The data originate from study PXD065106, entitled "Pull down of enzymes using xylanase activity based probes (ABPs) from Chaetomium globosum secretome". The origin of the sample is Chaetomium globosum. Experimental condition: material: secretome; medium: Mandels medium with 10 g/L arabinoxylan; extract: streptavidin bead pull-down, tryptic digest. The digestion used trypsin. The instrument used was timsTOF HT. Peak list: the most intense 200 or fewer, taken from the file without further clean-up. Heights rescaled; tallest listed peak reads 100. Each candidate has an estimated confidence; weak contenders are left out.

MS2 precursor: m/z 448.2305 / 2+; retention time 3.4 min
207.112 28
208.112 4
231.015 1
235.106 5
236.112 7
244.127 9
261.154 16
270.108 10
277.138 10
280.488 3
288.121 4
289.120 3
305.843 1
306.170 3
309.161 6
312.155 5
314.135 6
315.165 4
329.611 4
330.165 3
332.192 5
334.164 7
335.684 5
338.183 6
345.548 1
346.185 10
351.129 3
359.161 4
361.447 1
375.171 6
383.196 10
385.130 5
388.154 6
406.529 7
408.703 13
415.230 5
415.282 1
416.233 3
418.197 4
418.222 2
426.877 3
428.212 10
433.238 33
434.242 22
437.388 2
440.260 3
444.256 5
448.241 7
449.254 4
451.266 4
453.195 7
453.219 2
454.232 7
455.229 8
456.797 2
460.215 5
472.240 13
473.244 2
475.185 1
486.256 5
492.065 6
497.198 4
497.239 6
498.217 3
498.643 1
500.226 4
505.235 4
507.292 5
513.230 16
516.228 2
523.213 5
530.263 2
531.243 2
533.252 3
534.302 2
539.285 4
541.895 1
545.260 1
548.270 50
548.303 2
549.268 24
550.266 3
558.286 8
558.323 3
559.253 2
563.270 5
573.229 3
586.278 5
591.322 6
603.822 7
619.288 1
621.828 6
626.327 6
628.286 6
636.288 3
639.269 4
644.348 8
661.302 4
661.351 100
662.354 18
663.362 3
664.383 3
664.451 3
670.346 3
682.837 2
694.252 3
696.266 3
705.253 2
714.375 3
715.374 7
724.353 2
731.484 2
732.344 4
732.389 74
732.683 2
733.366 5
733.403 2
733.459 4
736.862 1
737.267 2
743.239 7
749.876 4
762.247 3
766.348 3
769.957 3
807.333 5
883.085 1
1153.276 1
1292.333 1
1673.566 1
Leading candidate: YAIDTANK
Confidence: near certain
Competing matches: none
Elemental formula: C39H62N10O14
Monoisotopic mass: 894.4447 Da
Precursor error: +2.0 ppm
Share of listed intensity explained: 46%
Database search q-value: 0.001
Species: Chaetomium globosum
Observed mass: 894.446 Da
Order not fixed by the main ion series: N7-K8
Peaks accounted for: y6+ (661.351), y7+ (732.389), y5+ (548.270), y4+ (433.238), a2+ (207.112), y5+ M+1 (549.268), y6+ M+1 (662.354), y2+ (261.154), DTA-H2O internal (270.108), y2-NH3+ (244.127), y7-NH3+ (715.374), y4-H2O+ (415.230), IDT-H2O internal (312.155), y3+ (332.192), b2+ (235.106), DTA internal (288.121), y3-NH3+ (315.165), IDT internal (330.165), y7-H2O+ (714.375), y6+ M+2 (663.362), y5-H2O+ (530.263), y5-NH3+ (531.243)